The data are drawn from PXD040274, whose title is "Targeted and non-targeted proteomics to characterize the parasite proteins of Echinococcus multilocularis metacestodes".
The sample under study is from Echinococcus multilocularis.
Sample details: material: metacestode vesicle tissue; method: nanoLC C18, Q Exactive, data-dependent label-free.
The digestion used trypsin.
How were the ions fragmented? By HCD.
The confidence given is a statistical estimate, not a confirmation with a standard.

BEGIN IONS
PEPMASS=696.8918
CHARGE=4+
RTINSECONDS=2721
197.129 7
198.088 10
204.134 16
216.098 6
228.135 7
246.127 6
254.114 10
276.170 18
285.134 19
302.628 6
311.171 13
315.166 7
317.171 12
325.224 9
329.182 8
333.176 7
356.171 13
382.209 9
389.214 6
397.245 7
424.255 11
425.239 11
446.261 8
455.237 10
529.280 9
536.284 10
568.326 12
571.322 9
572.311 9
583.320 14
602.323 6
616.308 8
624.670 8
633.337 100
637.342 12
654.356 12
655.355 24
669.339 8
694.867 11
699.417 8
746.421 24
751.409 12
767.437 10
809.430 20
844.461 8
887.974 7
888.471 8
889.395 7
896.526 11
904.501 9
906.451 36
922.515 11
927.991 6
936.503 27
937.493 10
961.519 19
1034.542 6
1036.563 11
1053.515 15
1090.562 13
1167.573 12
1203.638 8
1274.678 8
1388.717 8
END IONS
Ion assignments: y2 +GK (204.134) | y3 +E (333.176) | y4 +L (446.261) | y5 +H (583.320) | y6 +A (654.356) | y7 +L (767.437) | y8 +H (904.501) | y9 +G (961.519) | y10 +E (1090.562) | y11 +L (1203.638) | y11++ (602.323) | y12 +A (1274.678) | y13 +N (1388.717) | y13++ (694.867) | y14++ +L (751.409) | y16++ +SV (844.461) | y17++ +S (887.974) | y18++ +P (936.503) | y18+++ (624.670) | b2 +QS (216.098) | b3 +L (329.182) | y3-H2O (315.166) | y18-NH3++ (927.991) | b2-H2O (198.088) | b3-H2O (311.171) | b4-H2O (424.255) | b4-NH3 (425.239) | b5-H2O (571.322) | b5-NH3 (572.311) | b6-H2O (699.417) | b8-NH3 (896.526) | PV internal (197.129) | LN internal (228.135) | FK internal (276.170) | KPV internal (325.224) | y17++ isotope (888.471)
Proposed sequence: QSLIFKPVPSSVLNALEGHLAHLEGK
Confidence: 99%
Mods: none
Molecular formula: C127H206N34O36
Monoisotopic mass: 2783.5334 Da
Precursor error: +1.7 ppm
Matched intensity: 46%
Bonds covered: 18 of 25
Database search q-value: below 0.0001
Measured neutral mass: 2783.538 Da
Stretches of unproven order: Q1-S2, I4-V8, S11-V12, G25-K26
Apparently also in the isolation window: FHAVLSPGLNFC(cam)IPFVDR (3+), giving b2 (285.134) | b3 (356.171) | y3 (389.214) | b4 (455.237) | y4 (536.284) | b5 (568.326) | y5 (633.337) | b6 (655.355) | y6 (746.421) | b8 (809.430) | y7 (906.451) | b9 (922.515) | b10 (1036.563) | y8 (1053.515)